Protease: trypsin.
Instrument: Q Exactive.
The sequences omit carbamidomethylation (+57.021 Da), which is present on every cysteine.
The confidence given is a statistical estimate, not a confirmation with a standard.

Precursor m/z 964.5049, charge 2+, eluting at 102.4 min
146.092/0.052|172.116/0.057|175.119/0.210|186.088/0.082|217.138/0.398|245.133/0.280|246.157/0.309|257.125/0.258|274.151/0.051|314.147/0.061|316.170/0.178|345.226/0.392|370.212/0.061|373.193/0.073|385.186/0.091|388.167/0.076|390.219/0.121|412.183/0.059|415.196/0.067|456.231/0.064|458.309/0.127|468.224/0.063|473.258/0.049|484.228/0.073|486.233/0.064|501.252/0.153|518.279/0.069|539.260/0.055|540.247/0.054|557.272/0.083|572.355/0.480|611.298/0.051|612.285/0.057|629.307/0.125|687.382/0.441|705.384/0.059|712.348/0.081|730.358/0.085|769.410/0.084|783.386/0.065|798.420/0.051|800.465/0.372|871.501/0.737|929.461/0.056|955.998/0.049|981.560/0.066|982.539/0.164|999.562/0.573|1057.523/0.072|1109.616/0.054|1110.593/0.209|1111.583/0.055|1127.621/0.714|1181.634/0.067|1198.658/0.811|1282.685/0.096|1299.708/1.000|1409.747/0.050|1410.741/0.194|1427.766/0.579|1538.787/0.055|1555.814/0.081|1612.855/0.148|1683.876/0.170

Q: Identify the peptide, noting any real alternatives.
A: MLAGQQTAQQALDNIVAR [very high]

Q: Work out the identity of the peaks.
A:
| m/z | ion |
|---|---|
| 175.12 | y1 |
| 246.16 | y2 |
| 345.23 | y3 |
| 458.31 | y4 |
| 572.36 | y5 |
| 687.38 | y6 |
| 800.47 | y7 |
| 871.50 | y8 |
| 999.56 | y9 |
| 1127.62 | y10 |
| 1198.66 | y11 |
| 1299.71 | y12 |
| 1427.77 | y13 |
| 1555.81 | y14 |
| 1612.86 | y15 |
| 1683.88 | y16 |
| 245.13 | b2 |
| 316.17 | b3 |
| 373.19 | b4 |
| 501.25 | b5 |
| 629.31 | b6 |
| 730.36 | b7 |
| 929.46 | b9 |
| 1057.52 | b10 |
| 981.56 | y9-H2O |
| 982.54 | y9-NH3 |
| 1109.62 | y10-H2O |
| 1110.59 | y10-NH3 |
| 1181.63 | y11-NH3 |
| 1282.69 | y12-NH3 |
| 1409.75 | y13-H2O |
| 1410.74 | y13-NH3 |
| 705.38 | y13-H2O++ |
| 1538.79 | y14-NH3 |
| 769.41 | y14-H2O++ |
| 798.42 | y15-NH3++ |
| 484.23 | b5-NH3 |
| 611.30 | b6-H2O |
| 612.29 | b6-NH3 |
| 712.35 | b7-H2O |
| 783.39 | b8-H2O |
| 217.14 | a2 |
| 473.26 | a5 |
| 956.00 | precursor-NH3++ |
| 186.09 | int. GQ |
| 257.13 | int. QQ |
| 314.15 | int. GQQ |
| 370.21 | int. LAGQ |
| 385.19 | int. AGQQ |
| 415.20 | int. GQQT |

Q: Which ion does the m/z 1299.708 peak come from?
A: m/z 1299.708 corresponds to y12, i.e. the last 12 residues (TAQQALDNIVAR), charge 1+.

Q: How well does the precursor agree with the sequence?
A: The calculated m/z is 964.5045, so the error is +0.4 ppm.

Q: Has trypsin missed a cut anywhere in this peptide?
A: Missed sites: 0.